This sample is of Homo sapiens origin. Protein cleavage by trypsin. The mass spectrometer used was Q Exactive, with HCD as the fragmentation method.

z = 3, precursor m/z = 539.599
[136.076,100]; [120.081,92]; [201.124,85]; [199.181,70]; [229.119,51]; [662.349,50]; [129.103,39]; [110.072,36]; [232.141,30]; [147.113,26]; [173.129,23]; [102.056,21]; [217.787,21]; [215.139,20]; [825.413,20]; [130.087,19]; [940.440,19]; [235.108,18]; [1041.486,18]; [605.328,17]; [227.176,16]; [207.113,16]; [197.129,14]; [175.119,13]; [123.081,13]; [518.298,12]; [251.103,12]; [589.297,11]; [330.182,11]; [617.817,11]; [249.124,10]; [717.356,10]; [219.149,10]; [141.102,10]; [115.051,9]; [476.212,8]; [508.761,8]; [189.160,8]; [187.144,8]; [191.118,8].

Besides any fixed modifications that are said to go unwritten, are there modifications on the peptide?
Yes; a diglycine remnant of ubiquitin on K11.

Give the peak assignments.
147.113 [y1] | 518.298 [y3] | 605.328 [y4] | 662.349 [y5] | 825.413 [y6] | 940.440 [y7] | 1041.486 [y8] | 229.119 [b2] | 129.103 [y1-18] | 130.087 [y1-17] | 201.124 [a2] | 187.144 [internal-LT-28] | 197.129 [internal-LT-18] | 207.113 [internal-FS-28] | 215.139 [internal-LT] | 235.108 [internal-FS] | 102.056 [Imm-E] | 120.081 [Imm-F] | 136.076 [Imm-Y]

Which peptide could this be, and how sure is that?
1. VEFSLTDYGSK[GG]EK (confidence 99%)

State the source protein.
Collagen alpha-3(VI) chain (COL6A3, P12111), residues 2685 to 2697.

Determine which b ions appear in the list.
b2.

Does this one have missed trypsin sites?
No, none.